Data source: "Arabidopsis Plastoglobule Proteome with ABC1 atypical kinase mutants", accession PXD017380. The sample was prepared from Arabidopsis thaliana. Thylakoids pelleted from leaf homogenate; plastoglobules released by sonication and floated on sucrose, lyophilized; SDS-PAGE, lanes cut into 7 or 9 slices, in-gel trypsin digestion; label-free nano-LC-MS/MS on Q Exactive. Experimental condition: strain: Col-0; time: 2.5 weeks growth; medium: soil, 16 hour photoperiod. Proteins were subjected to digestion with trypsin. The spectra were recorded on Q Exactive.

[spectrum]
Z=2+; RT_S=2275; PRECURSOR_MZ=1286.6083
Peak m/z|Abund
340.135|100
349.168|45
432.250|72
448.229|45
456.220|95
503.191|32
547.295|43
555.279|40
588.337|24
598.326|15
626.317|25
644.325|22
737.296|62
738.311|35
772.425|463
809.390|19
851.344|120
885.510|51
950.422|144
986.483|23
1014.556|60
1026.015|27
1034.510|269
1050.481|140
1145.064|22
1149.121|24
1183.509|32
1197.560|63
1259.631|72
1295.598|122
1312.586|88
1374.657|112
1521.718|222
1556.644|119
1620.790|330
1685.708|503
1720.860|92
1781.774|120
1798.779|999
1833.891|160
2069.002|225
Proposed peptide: unassigned
Measured neutral mass: 2571.202 Da